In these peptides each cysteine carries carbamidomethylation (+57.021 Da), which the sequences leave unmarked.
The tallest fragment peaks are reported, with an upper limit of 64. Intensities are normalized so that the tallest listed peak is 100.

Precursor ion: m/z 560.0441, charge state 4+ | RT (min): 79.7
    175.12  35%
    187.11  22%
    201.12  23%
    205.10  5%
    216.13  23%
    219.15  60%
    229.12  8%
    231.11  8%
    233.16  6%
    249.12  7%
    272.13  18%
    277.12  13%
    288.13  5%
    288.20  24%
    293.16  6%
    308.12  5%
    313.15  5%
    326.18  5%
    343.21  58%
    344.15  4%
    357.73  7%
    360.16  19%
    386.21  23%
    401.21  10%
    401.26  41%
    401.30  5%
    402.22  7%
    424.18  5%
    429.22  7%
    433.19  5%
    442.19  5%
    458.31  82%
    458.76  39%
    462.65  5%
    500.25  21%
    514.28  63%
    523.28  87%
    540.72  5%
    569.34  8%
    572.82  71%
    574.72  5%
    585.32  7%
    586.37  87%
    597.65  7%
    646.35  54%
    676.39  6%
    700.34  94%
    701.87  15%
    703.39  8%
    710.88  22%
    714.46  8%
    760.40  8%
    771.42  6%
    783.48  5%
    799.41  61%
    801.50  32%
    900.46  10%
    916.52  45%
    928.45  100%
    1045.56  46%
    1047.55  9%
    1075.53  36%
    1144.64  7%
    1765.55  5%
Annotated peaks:
175.12: y1
288.20: y2
458.31: y4
586.37: y5
714.46: y6
357.73: y6++
801.50: y7
401.26: y7++
916.52: y8
458.76: y8++
1045.56: y9
523.28: y9++
1144.64: y10
572.82: y10++
646.35: y11++
710.88: y12++
760.40: y13++
597.65: y15+++
703.39: y18+++
569.34: y5-NH3
783.48: y7-H2O
514.28: y9-H2O++
701.87: y12-H2O++
429.22: b4-H2O
585.32: b5-H2O
293.16: b5-H2O++
700.34: b6-H2O
799.41: b7-H2O
928.45: b8-H2O
1075.53: b9-H2O
201.12: internal-VE-CO
205.10: internal-GF
216.13: internal-SK
229.12: internal-VE
272.13: internal-RD
344.15: internal-DVE
500.25: internal-RDVE
Sequence: EGFIRDVEFVEDSKQGIIR
Estimated confidence: very strong
Other contenders: none
Mods: none | Calculated monoisotopic mass: 2236.1488 Da | Taxon: Bacillus subtilis

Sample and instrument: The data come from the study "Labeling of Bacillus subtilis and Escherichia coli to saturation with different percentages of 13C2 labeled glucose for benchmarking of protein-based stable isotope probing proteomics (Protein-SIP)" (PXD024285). The study covers Escherichia coli and Bacillus subtilis subsp. subtilis 6051-HGW. Protease used: trypsin. MS/MS on Q Exactive Plus, fragmentation by HCD.